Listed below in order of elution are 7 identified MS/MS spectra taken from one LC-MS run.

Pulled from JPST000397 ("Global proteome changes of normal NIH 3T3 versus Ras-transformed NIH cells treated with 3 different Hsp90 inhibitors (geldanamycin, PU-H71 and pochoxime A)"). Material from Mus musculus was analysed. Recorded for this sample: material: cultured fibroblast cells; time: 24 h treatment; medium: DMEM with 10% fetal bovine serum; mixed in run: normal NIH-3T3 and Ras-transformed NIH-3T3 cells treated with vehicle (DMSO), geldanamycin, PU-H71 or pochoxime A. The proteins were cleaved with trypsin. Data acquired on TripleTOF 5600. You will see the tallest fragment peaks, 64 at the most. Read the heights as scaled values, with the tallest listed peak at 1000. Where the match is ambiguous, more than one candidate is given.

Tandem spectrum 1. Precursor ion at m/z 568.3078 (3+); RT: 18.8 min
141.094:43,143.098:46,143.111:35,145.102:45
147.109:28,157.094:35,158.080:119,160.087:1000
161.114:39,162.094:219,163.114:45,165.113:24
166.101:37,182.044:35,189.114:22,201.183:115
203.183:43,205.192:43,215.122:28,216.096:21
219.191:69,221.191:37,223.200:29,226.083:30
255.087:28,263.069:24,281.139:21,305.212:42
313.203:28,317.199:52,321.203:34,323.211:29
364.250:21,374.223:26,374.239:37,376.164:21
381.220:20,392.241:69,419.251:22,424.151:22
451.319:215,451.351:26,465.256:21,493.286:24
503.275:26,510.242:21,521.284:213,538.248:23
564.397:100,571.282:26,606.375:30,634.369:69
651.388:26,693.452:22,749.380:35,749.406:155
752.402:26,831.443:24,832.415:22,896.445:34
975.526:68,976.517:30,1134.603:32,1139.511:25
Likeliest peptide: (itraq8)-SEIDM(ox)NEIK(itraq8), probability 99%
Chemical formula: C58[13C]14H123N17[15N]2O25S; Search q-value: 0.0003; Residues the ladder does not order: none
Fragment assignments:
141.094:43 (?),143.098:46 (?),143.111:35 (?),145.102:45 (?)
147.109:28 (?),157.094:35 (?),158.080:119 (?),160.087:1000 (?)
161.114:39 (?),162.094:219 (?),163.114:45 (?),165.113:24 (?)
166.101:37 (?),182.044:35 (?),189.114:22 (?),201.183:115 (?)
203.183:43 (?),205.192:43 (?),215.122:28 (?),216.096:21 (?)
219.191:69 (?),221.191:37 (?),223.200:29 (?),226.083:30 (?)
255.087:28 (?),263.069:24 (?),281.139:21 (?),305.212:42 (cleaved tag)
313.203:28 (?),317.199:52 (?),321.203:34 (?),323.211:29 (?)
364.250:21 (a1+),374.223:26 (?),374.239:37 (?),376.164:21 (?)
381.220:20 (?),392.241:69 (b1+),419.251:22 (?),424.151:22 (?)
451.319:215 (y1+),451.351:26 (?),465.256:21 (?),493.286:24 (a2+)
503.275:26 (b2-H2O+),510.242:21 (?),521.284:213 (b2+),538.248:23 (?)
564.397:100 (y2+),571.282:26 (?),606.375:30 (a3+),634.369:69 (b3+)
651.388:26 (?),693.452:22 (y3+),749.380:35 (?),749.406:155 (b4+)
752.402:26 (?),831.443:24 (?),832.415:22 (?),896.445:34 (b5+)
975.526:68 (?),976.517:30 (?),1134.603:32 (?),1139.511:25 (b7+)

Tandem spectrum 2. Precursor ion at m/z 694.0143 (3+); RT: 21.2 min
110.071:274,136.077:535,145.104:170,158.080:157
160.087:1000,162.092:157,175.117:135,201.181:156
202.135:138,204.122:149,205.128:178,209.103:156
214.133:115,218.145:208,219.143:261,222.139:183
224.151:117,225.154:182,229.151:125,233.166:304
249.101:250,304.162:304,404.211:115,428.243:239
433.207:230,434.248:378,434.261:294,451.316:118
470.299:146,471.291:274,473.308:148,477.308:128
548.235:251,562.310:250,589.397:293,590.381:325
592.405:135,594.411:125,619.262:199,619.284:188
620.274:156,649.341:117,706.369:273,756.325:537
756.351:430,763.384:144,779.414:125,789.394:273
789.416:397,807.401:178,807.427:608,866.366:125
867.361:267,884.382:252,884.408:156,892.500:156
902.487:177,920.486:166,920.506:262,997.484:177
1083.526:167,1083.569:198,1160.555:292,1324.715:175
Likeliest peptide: (itraq8)-EQSGTIYLQHADEER, probability 99%
Chemical formula: C81[13C]7H138N25[15N]O32; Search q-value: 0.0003; Residues the ladder does not order: none
Fragment assignments:
110.071:274 (immonium H),136.077:535 (immonium Y),145.104:170 (?),158.080:157 (?)
160.087:1000 (?),162.092:157 (?),175.117:135 (y1+),201.181:156 (?)
202.135:138 (?),204.122:149 (?),205.128:178 (?),209.103:156 (internal HA)
214.133:115 (?),218.145:208 (?),219.143:261 (?),222.139:183 (?)
224.151:117 (?),225.154:182 (?),229.151:125 (?),233.166:304 (?)
249.101:250 (?),304.162:304 (y2+),404.211:115 (?),428.243:239 (?)
433.207:230 (y3+),434.248:378 (?),434.261:294 (b1+),451.316:118 (?)
470.299:146 (?),471.291:274 (?),473.308:148 (?),477.308:128 (?)
548.235:251 (y4+),562.310:250 (b2+),589.397:293 (?),590.381:325 (?)
592.405:135 (?),594.411:125 (?),619.262:199 (y5+),619.284:188 (?)
620.274:156 (?),649.341:117 (b3+),706.369:273 (b4+),756.325:537 (y6+)
756.351:430 (?),763.384:144 (?),779.414:125 (?),789.394:273 (b5-H2O+)
789.416:397 (?),807.401:178 (?),807.427:608 (b5+),866.366:125 (y7-H2O+)
867.361:267 (y7-NH3+),884.382:252 (y7+),884.408:156 (?),892.500:156 (?)
902.487:177 (b6-H2O+),920.486:166 (?),920.506:262 (b6+),997.484:177 (y8+)
1083.526:167 (?),1083.569:198 (b7+),1160.555:292 (y9+),1324.715:175 (b9+)

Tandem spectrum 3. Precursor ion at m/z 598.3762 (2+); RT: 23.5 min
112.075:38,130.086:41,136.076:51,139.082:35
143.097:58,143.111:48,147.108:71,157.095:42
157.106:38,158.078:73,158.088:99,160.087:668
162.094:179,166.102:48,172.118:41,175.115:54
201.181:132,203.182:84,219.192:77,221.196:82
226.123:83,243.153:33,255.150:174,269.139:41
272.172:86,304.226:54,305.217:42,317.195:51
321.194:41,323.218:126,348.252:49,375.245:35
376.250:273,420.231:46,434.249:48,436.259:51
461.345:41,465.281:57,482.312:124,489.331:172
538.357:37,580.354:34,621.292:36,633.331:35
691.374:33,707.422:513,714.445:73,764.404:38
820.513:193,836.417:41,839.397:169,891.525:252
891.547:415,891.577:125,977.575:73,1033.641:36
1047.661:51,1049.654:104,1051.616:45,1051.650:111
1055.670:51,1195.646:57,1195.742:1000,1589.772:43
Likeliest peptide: (itraq8)-ALPQPLPR, probability 95%
Chemical formula: C48[13C]7H94N15[15N]O13; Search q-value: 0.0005; Residues the ladder does not order: P3-Q4, P5-L6, P7-R8
Fragment assignments:
112.075:38 (?),130.086:41 (?),136.076:51 (?),139.082:35 (?)
143.097:58 (?),143.111:48 (?),147.108:71 (?),157.095:42 (?)
157.106:38 (?),158.078:73 (?),158.088:99 (?),160.087:668 (?)
162.094:179 (?),166.102:48 (?),172.118:41 (?),175.115:54 (?)
201.181:132 (?),203.182:84 (?),219.192:77 (?),221.196:82 (?)
226.123:83 (?),243.153:33 (?),255.150:174 (y2-NH3+),269.139:41 (?)
272.172:86 (y2+),304.226:54 (?),305.217:42 (?),317.195:51 (?)
321.194:41 (?),323.218:126 (?),348.252:49 (a1+),375.245:35 (?)
376.250:273 (b1+),420.231:46 (?),434.249:48 (?),436.259:51 (internal LPQP)
461.345:41 (a2+),465.281:57 (y4-NH3+),482.312:124 (y4+),489.331:172 (b2+)
538.357:37 (?),580.354:34 (?),621.292:36 (?),633.331:35 (?)
691.374:33 (?),707.422:513 (y6+),714.445:73 (b4+),764.404:38 (?)
820.513:193 (y7+),836.417:41 (?),839.397:169 (?),891.525:252 (?)
891.547:415 (?),891.577:125 (?),977.575:73 (?),1033.641:36 (?)
1047.661:51 (?),1049.654:104 (?),1051.616:45 (?),1051.650:111 (?)
1055.670:51 (?),1195.646:57 (?),1195.742:1000 (parent+),1589.772:43 (?)

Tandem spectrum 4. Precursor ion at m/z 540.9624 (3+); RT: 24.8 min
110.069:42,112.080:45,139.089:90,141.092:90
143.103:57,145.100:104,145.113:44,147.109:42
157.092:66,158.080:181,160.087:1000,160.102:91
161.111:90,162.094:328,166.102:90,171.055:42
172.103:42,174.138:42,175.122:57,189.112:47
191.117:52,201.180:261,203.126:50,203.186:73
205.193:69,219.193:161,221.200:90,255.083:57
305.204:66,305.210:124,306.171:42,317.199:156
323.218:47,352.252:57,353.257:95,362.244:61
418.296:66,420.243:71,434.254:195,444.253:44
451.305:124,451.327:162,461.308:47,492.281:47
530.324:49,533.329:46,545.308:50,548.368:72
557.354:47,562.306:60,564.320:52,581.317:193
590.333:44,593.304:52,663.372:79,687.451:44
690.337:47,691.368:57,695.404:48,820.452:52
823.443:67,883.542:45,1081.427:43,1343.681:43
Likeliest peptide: (itraq8)-EFIEAEM(ox)K(itraq8), probability 90%
Chemical formula: C58[13C]14H117N15[15N]2O22S; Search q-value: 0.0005; Residues the ladder does not order: I3-E4, A5-M7
Fragment assignments:
110.069:42 (?),112.080:45 (?),139.089:90 (?),141.092:90 (?)
143.103:57 (?),145.100:104 (?),145.113:44 (?),147.109:42 (?)
157.092:66 (?),158.080:181 (?),160.087:1000 (?),160.102:91 (?)
161.111:90 (?),162.094:328 (?),166.102:90 (?),171.055:42 (?)
172.103:42 (?),174.138:42 (?),175.122:57 (?),189.112:47 (?)
191.117:52 (?),201.180:261 (?),203.126:50 (?),203.186:73 (?)
205.193:69 (?),219.193:161 (?),221.200:90 (?),255.083:57 (?)
305.204:66 (?),305.210:124 (cleaved tag),306.171:42 (?),317.199:156 (?)
323.218:47 (?),352.252:57 (?),353.257:95 (?),362.244:61 (?)
418.296:66 (?),420.243:71 (?),434.254:195 (b1+),444.253:44 (?)
451.305:124 (?),451.327:162 (y1+),461.308:47 (?),492.281:47 (?)
530.324:49 (?),533.329:46 (?),545.308:50 (?),548.368:72 (?)
557.354:47 (?),562.306:60 (?),564.320:52 (?),581.317:193 (b2+)
590.333:44 (?),593.304:52 (?),663.372:79 (?),687.451:44 (?)
690.337:47 (?),691.368:57 (?),695.404:48 (?),820.452:52 (?)
823.443:67 (b4+),883.542:45 (?),1081.427:43 (?),1343.681:43 (?)

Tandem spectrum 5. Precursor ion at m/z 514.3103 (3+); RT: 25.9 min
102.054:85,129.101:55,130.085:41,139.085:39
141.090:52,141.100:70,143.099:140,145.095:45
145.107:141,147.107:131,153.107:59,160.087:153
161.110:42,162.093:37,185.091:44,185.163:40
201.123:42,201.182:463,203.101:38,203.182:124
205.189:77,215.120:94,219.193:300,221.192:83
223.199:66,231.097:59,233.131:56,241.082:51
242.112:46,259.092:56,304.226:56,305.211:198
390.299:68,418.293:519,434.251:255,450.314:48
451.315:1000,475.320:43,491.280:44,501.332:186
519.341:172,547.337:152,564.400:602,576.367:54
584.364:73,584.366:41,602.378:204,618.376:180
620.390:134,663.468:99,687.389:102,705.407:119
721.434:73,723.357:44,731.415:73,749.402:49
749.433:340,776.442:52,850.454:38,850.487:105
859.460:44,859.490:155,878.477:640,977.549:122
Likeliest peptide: (itraq8)-LTTEEVIK(itraq8), probability 90%
Chemical formula: C55[13C]14H121N15[15N]2O21; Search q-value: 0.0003; Residues the ladder does not order: none
Fragment assignments:
102.054:85 (immonium E),129.101:55 (?),130.085:41 (?),139.085:39 (?)
141.090:52 (?),141.100:70 (?),143.099:140 (?),145.095:45 (?)
145.107:141 (?),147.107:131 (?),153.107:59 (?),160.087:153 (?)
161.110:42 (?),162.093:37 (?),185.091:44 (internal TT-H2O),185.163:40 (?)
201.123:42 (?),201.182:463 (?),203.101:38 (internal TT),203.182:124 (?)
205.189:77 (?),215.120:94 (?),219.193:300 (?),221.192:83 (?)
223.199:66 (?),231.097:59 (internal TE),233.131:56 (?),241.082:51 (internal EE-H2O)
242.112:46 (?),259.092:56 (internal EE),304.226:56 (?),305.211:198 (cleaved tag)
390.299:68 (a1+),418.293:519 (b1+),434.251:255 (?),450.314:48 (?)
451.315:1000 (y1+),475.320:43 (?),491.280:44 (?),501.332:186 (b2-H2O+)
519.341:172 (b2+),547.337:152 (?),564.400:602 (y2+),576.367:54 (?)
584.364:73 (?),584.366:41 (?),602.378:204 (b3-H2O+),618.376:180 (?)
620.390:134 (b3+),663.468:99 (y3+),687.389:102 (?),705.407:119 (?)
721.434:73 (a4+),723.357:44 (?),731.415:73 (b4-H2O+),749.402:49 (?)
749.433:340 (b4+),776.442:52 (?),850.454:38 (?),850.487:105 (?)
859.460:44 (?),859.490:155 (?),878.477:640 (b5+),977.549:122 (b6+)

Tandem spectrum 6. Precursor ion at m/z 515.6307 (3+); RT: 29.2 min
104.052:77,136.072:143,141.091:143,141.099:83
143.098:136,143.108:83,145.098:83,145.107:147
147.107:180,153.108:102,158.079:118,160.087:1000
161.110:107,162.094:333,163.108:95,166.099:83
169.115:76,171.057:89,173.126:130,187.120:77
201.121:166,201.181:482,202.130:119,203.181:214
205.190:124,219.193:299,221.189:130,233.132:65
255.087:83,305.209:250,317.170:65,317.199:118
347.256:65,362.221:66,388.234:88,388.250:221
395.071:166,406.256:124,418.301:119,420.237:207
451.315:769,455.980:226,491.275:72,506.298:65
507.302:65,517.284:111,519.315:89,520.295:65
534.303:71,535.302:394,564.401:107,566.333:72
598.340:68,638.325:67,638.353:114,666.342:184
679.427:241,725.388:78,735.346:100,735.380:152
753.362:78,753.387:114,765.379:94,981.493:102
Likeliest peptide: (itraq8)-TEMSLDLK(itraq8), probability 99%
Chemical formula: C53[13C]14H117N15[15N]2O21S; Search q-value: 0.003; Residues the ladder does not order: S4-L5
Fragment assignments:
104.052:77 (immonium M),136.072:143 (?),141.091:143 (?),141.099:83 (?)
143.098:136 (?),143.108:83 (?),145.098:83 (?),145.107:147 (?)
147.107:180 (?),153.108:102 (?),158.079:118 (?),160.087:1000 (?)
161.110:107 (?),162.094:333 (?),163.108:95 (?),166.099:83 (?)
169.115:76 (?),171.057:89 (?),173.126:130 (?),187.120:77 (?)
201.121:166 (?),201.181:482 (?),202.130:119 (?),203.181:214 (?)
205.190:124 (?),219.193:299 (?),221.189:130 (?),233.132:65 (?)
255.087:83 (?),305.209:250 (?),317.170:65 (?),317.199:118 (?)
347.256:65 (?),362.221:66 (?),388.234:88 (?),388.250:221 (y4-NH3++)
395.071:166 (?),406.256:124 (b1+),418.301:119 (?),420.237:207 (?)
451.315:769 (y1+),455.980:226 (?),491.275:72 (?),506.298:65 (?)
507.302:65 (a2+),517.284:111 (b2-H2O+),519.315:89 (?),520.295:65 (?)
534.303:71 (?),535.302:394 (b2+),564.401:107 (y2+),566.333:72 (?)
598.340:68 (?),638.325:67 (?),638.353:114 (a3+),666.342:184 (b3+)
679.427:241 (y3+),725.388:78 (?),735.346:100 (?),735.380:152 (?)
753.362:78 (?),753.387:114 (?),765.379:94 (?),981.493:102 (b6+)

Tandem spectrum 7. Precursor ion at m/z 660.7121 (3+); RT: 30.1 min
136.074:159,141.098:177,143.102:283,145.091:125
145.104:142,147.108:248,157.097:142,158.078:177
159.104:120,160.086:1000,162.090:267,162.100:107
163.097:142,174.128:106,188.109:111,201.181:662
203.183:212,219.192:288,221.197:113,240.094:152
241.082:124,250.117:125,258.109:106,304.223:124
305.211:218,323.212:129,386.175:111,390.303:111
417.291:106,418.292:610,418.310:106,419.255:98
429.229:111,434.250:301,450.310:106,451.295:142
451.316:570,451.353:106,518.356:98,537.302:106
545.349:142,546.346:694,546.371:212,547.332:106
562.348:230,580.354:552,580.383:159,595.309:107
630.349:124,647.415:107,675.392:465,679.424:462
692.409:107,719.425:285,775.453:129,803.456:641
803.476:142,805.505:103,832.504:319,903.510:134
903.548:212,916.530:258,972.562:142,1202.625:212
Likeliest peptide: (itraq8)-LQEQLGNDVVEK(itraq8), probability 99%
Chemical formula: C72[13C]14H146N22[15N]2O28; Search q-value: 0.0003; Residues the ladder does not order: G6-D8
Fragment assignments:
136.074:159 (?),141.098:177 (?),143.102:283 (?),145.091:125 (?)
145.104:142 (?),147.108:248 (?),157.097:142 (?),158.078:177 (?)
159.104:120 (?),160.086:1000 (?),162.090:267 (?),162.100:107 (?)
163.097:142 (?),174.128:106 (?),188.109:111 (?),201.181:662 (?)
203.183:212 (?),219.192:288 (?),221.197:113 (?),240.094:152 (?)
241.082:124 (?),250.117:125 (?),258.109:106 (?),304.223:124 (?)
305.211:218 (cleaved tag),323.212:129 (?),386.175:111 (?),390.303:111 (a1+)
417.291:106 (?),418.292:610 (b1+),418.310:106 (?),419.255:98 (?)
429.229:111 (?),434.250:301 (?),450.310:106 (?),451.295:142 (?)
451.316:570 (y1+),451.353:106 (?),518.356:98 (a2+),537.302:106 (?)
545.349:142 (?),546.346:694 (b2+),546.371:212 (?),547.332:106 (?)
562.348:230 (y2-H2O+),580.354:552 (y2+),580.383:159 (?),595.309:107 (?)
630.349:124 (?),647.415:107 (?),675.392:465 (b3+),679.424:462 (y3+)
692.409:107 (?),719.425:285 (?),775.453:129 (a4+),803.456:641 (b4+)
803.476:142 (?),805.505:103 (?),832.504:319 (?),903.510:134 (?)
903.548:212 (?),916.530:258 (b5+),972.562:142 (?),1202.625:212 (b8+)